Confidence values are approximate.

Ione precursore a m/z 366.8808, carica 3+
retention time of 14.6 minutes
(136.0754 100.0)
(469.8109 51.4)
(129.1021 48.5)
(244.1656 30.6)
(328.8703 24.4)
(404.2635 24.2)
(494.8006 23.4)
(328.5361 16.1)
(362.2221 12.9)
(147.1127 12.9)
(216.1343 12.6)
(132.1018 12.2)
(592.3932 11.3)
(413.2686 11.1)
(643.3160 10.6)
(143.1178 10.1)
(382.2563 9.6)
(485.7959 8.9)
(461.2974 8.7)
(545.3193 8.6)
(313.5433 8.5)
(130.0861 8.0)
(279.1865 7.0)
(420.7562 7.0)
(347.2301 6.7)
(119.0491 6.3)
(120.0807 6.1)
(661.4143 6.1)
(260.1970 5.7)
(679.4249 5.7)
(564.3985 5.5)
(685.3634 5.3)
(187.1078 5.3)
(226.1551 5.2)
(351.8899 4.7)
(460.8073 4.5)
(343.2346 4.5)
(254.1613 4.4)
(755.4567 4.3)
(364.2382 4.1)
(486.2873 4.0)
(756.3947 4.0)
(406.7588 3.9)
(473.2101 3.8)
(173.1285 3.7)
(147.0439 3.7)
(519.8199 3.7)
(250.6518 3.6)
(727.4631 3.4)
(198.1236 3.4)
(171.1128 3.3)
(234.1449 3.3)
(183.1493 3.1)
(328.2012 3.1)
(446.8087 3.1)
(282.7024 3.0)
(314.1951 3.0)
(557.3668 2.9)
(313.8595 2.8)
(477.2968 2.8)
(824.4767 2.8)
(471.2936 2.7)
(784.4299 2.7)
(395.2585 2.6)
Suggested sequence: AVRNSDLVPK, probability 0.90
Modified residues: none
Elemental formula: C47H83N15O15
Monoisotopic mass: 1097.6193 Da
Error: +1.1 ppm
Matched intensity: 21%
From protein: R3H domain-containing protein 4 (R3HDM4, Q96D70)
Protein positions: 54-63
Taxon: Homo sapiens
Order not fixed by the main ion series: A1-V2, R3-D6
Annotated peaks:
129.1021  y1-H2O
130.0861  y1-NH3
143.1178  a2
147.1127  y1
171.1128  b2
226.1551  y2-H2O
244.1656  y2
343.2346  y3
643.3160  b6
756.3947  b7

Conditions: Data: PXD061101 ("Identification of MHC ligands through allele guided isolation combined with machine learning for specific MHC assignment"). The specimen is from Homo sapiens. Sample conditions: strain: LP-1; material: cell line MHC class I immunopeptides; extract: 35% acetonitrile C18 elution. No digest: the peptides were measured without adding a protease. MS instrument: Q Exactive | fragmentation: HCD.